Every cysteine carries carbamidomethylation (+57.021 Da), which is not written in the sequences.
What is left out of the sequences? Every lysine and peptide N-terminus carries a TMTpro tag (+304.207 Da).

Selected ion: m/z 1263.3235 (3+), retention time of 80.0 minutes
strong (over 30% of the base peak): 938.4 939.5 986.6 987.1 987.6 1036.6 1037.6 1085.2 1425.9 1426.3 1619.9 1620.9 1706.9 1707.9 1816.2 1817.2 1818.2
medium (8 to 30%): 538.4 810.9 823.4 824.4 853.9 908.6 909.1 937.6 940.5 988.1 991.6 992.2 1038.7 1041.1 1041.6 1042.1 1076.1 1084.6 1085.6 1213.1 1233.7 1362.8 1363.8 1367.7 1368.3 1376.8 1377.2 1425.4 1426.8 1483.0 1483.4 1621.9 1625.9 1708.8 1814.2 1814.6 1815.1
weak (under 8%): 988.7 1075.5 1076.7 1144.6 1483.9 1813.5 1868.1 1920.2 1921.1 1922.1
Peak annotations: 538.4 [y2], 810.9 [y11++], 823.4 [b5], 938.4 [b6], 991.6 [b13++], 1036.6 [y6], 1037.6 [y6 isotope], 1041.1 [b14++], 1084.6 [b15++], 1213.1 [b17++], 1367.7 [b20-H2O++], 1376.8 [b20++], 1425.4 [b21++], 1425.9 [y20++], 1483.4 [y21++], 1620.9 [y11], 1621.9 [y11 isotope], 1625.9 [b24++], 1707.9 [y12], 1708.8 [y12 isotope], 1868.1 [b12]
Rank 1: DCGSVDGVIKEVNVSPCPTQ(deam)PCQLSK
Probability correct: 55%
Also possible: DCGSVDGVIKEVN(deam)VSPCPTQPCQLSK (prob. 25%); something unlisted (prob. 20%)
The doubt is over which residue is modified.
Observed mass: 3786.949 Da

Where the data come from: The sample originates from Macaca mulatta. Sample details: run type: fraction series; material: seminal fluid; mixed conditions: pre-THC, moderate THC, heavy THC and post-discontinuation samples plus pooled reference. Protease for the digest: trypsin. The mass spectrometer was Orbitrap Fusion. Fragments were measured at unit resolution, so match them within 0.5 m/z.